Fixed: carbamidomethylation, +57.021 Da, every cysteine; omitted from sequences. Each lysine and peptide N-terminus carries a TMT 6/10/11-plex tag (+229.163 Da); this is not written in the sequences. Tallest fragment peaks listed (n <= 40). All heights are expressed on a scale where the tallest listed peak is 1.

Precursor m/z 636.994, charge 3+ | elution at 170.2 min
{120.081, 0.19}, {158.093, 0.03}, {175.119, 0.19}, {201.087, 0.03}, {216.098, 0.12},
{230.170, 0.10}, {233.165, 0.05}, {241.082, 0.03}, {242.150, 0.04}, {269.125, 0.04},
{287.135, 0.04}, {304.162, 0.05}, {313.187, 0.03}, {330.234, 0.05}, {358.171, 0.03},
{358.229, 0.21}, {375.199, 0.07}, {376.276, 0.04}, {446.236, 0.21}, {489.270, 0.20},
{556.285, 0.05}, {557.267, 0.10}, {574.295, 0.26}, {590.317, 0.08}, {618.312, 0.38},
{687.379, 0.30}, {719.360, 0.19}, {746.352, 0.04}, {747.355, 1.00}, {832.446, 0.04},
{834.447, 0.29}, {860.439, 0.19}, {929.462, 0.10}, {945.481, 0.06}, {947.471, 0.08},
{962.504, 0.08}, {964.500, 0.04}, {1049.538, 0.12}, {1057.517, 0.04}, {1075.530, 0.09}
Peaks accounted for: 120.08 (immonium F) | 158.09 (y1-NH3+) | 175.12 (y1+) | 201.09 (internal-AE) | 216.10 (internal-SQ) | 230.17 (cleaved tag) | 242.15 (internal-LQ) | 287.14 (y2-NH3+) | 304.16 (y2+) | 313.19 (internal-LQA) | 330.23 (a1+) | 358.17 (y3-NH3+) | 358.23 (b1+) | 375.20 (y3+) | 446.24 (y4+) | 489.27 (b2+) | 556.29 (y5-H2O+) | 557.27 (y5-NH3+) | 574.30 (y5+) | 590.32 (a3+) | 618.31 (b3+) | 687.38 (y6+) | 719.36 (a4+) | 747.36 (b4+) | 832.45 (a5+) | 834.45 (y7+) | 860.44 (b5+) | 929.46 (b6-H2O+) | 945.48 (y8-NH3+) | 947.47 (b6+) | 962.50 (y8+) | 1049.54 (y9+) | 1057.52 (b7-H2O+) | 1075.53 (b7+)
What it could be:
- QMEQ[+0.9840]ISQFLQAAER (near certain, 99%)
Formula: C79[13C]4H134N21[15N]O27S | Intensity explained: 96% | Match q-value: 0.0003 | Observed mass: 1907.960 Da

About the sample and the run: Organism(s): Homo sapiens. Conditions of this sample: material: lung tissue; clinical group: never-smoker lung adenocarcinoma without EGFR or ALK alteration; extract: tryptic peptides, high-pH reversed-phase fraction, global proteome; fraction: 15. Proteins were digested with trypsin. Mass spectrometer Q Exactive, fragmentation HCD.